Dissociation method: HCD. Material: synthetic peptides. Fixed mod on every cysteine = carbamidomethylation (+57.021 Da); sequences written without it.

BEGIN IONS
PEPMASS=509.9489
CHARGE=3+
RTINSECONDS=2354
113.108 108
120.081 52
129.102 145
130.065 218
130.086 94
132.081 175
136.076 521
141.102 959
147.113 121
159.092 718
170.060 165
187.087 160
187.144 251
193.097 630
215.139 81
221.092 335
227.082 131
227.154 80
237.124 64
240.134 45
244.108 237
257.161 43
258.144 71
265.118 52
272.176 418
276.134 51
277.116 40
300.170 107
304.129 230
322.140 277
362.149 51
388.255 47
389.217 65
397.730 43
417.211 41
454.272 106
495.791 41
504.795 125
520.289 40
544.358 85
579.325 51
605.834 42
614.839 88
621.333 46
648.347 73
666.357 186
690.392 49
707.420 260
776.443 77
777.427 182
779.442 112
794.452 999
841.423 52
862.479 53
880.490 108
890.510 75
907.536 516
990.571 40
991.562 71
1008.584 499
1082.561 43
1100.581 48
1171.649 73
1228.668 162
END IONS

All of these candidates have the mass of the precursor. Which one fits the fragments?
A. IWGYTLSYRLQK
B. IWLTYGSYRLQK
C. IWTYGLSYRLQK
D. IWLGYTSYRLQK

Answer: A
How many b and y ions match? 14 for A, 9 for B, 11 for C and 9 for D.

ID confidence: 98%
Ion assignments: 147.113 [y1]; 388.255 [y3]; 544.358 [y4]; 707.420 [y5]; 794.452 [y6]; 397.730 [y6^2]; 907.536 [y7]; 454.272 [y7^2]; 1008.584 [y8]; 504.795 [y8^2]; 1171.649 [y9]; 1228.668 [y10]; 614.839 [y10^2]; 300.170 [b2]; 129.102 [y1-18]; 130.086 [y1-17]; 257.161 [y2-18]; 258.144 [y2-17]; 690.392 [y5-17]; 776.443 [y6-18]; 777.427 [y6-17]; 389.217 [y6-17^2]; 890.510 [y7-17]; 990.571 [y8-18]; 991.562 [y8-17]; 495.791 [y8-18^2]; 605.834 [y10-18^2]; 272.176 [a2]; 187.144 [TL-28 internal]; 193.097 [GY-28 internal]; 215.139 [TL internal]; 221.092 [GY internal]; 237.124 [YT-28 internal]; 244.108 [WG internal]; 265.118 [YT internal]; 304.129 [GYT-18 internal]; 322.140 [GYT internal]; 520.289 [LSYR internal]; 136.076 [imm. Y]; 159.092 [imm. W]